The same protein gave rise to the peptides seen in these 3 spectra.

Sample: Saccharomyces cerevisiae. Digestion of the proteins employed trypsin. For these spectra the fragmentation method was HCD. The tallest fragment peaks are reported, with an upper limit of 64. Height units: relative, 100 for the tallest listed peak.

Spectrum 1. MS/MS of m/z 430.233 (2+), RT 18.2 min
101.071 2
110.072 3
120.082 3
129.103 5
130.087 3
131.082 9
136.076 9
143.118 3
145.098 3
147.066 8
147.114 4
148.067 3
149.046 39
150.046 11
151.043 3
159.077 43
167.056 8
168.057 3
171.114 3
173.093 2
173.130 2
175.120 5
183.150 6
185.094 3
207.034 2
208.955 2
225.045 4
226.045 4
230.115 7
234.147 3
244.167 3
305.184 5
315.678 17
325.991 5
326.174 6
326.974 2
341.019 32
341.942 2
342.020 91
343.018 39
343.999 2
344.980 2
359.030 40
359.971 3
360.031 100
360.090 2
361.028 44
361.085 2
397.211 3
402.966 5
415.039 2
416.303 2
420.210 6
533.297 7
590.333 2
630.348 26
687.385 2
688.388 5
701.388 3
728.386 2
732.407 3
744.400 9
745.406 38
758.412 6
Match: TGAPLDASK [99%]
Ion assignments: 129.10 = y(1)-H2O, 130.09 = y(1)-NH3, 131.08 = a(2), 147.11 = y(1), 159.08 = b(2), 230.12 = b(3), 234.15 = y(2), 305.18 = y(3), 315.68 = y(6)++, 420.21 = y(4), 533.30 = y(5), 630.35 = y(6), 701.39 = y(7), 758.41 = y(8)

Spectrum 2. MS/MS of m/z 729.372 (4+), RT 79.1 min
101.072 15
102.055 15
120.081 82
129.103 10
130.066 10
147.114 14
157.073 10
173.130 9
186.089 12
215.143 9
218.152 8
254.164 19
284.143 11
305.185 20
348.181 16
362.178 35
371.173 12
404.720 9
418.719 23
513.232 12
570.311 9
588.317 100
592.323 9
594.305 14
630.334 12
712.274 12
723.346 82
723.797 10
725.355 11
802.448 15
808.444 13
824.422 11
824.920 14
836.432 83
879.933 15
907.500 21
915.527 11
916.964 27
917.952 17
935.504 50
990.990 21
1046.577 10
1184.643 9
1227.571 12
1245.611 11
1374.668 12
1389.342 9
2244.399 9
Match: PRPNEELVFGQTFTDHMLTIPWSAK [99%]
Ion assignments: 101.07 = imm. Q, 102.06 = imm. E, 120.08 = imm. F, 129.10 = y(1)-H2O, 147.11 = y(1), 186.09 = int. GQ, 215.14 = int. LT, 218.15 = y(2), 254.16 = b(2), 284.14 = int. PW, 305.19 = y(3), 362.18 = b(6)++, 371.17 = int. PWS, 418.72 = b(7)++, 570.31 = y(5)-H2O, 588.32 = y(5), 592.32 = y(10)++, 594.31 = b(5), 723.35 = b(6), 802.45 = y(7), 808.44 = a(7), 824.42 = y(14)++, 824.92 = y(14)++ isotope, 836.43 = b(7), 879.93 = y(15)-NH3++, 915.53 = y(8), 916.96 = y(16)++, 935.50 = b(8), 1046.58 = y(9)

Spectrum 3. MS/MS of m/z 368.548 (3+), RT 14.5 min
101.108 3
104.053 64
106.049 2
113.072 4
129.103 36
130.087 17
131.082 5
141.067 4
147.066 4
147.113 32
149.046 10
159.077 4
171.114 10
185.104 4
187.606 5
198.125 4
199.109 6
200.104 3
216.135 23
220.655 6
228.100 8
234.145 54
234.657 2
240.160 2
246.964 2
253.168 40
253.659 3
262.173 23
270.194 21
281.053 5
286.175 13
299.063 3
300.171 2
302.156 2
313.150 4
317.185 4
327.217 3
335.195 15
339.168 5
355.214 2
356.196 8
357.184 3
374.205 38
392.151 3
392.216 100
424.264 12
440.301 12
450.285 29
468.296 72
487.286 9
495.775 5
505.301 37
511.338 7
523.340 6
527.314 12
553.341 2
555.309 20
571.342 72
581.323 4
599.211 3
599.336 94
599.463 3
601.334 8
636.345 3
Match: IRPTMIGTSK [99%]
Ion assignments: 101.11 = imm. K, 104.05 = imm. M, 129.10 = y(1)-H2O, 130.09 = y(1)-NH3, 131.08 = int. GT-CO, 141.07 = int. GT-H2O, 147.11 = y(1), 159.08 = int. GT, 171.11 = int. IG, 187.61 = y(4)-H2O++, 199.11 = int. PT, 216.14 = y(2)-H2O, 234.15 = y(2), 253.17 = b(2)-NH3, 270.19 = b(2), 300.17 = b(5)++, 302.16 = int. MIG, 317.19 = y(3)-H2O, 335.20 = y(3), 355.21 = int. RPT, 374.21 = y(4)-H2O, 392.22 = y(4), 440.30 = a(4), 450.29 = b(4)-H2O, 468.30 = b(4), 487.29 = y(5)-H2O, 495.78 = y(9)++, 505.30 = y(5), 571.34 = a(5), 581.32 = b(5)-H2O, 599.34 = b(5), 636.35 = y(6)

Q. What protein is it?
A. Branched-chain-amino-acid aminotransferase, mitochondrial (BAT1, P38891).

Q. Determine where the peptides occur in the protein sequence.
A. TGAPLDASK (19-27), PRPNEELVFGQTFTDHMLTIPWSAK (39-63), IRPTMIGTSK (160-169).

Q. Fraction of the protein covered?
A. Covered: 44 of 393 residues = 11%.